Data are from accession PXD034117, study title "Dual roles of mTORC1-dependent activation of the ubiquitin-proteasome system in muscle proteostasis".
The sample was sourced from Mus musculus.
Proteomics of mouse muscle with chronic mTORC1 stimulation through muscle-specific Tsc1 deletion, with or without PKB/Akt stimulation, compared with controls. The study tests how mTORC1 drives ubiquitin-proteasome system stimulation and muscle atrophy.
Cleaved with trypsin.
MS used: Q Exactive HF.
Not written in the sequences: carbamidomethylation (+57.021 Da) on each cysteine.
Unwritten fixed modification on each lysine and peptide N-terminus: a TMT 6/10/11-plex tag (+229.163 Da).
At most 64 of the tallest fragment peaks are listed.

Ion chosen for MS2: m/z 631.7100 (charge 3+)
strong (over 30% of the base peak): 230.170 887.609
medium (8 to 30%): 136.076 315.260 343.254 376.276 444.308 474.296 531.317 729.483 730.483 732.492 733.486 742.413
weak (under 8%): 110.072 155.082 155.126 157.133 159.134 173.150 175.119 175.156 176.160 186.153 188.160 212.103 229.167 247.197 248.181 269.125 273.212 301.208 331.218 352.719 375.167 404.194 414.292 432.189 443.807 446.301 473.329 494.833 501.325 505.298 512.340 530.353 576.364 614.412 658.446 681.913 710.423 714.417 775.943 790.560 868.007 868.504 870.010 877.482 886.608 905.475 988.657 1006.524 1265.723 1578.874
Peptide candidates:
#1 IMGPNYTPGKK [good]
Modified residues: only the fixed ones; Chemical formula: C78[13C]12H148N17[15N]3O21S; Calculated mass: 1892.1162 Da; Precursor mass error: -4.3 ppm; Share of listed intensity explained: 70%; Cleavages seen: 8 of 10; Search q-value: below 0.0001; Protein match: Elongation factor 2 (Eef2, P58252); Protein positions: 429-439; Taxon: Mus musculus; Precursor neutral mass: 1892.108 Da
What each peak is: 376.276: y1; 790.560: y3; 887.609: y4; 444.308: y4++; 988.657: y5; 494.833: y5++; 576.364: y6++; 681.913: y8++; 710.423: y9++; 775.943: y10++; 343.254: b1; 474.296: b2; 531.317: b3; 742.413: b5; 905.475: b6; 1006.524: b7; 315.260: a1; 446.301: a2; 714.417: a5; 877.482: a6; 155.082: int(GP); 212.103: int(PN); 269.125: int(GPN); 375.167: int(PNY); 432.189: int(GPNY); 512.340: int(PGK); 136.076: Imm-Y; 230.170: intact tag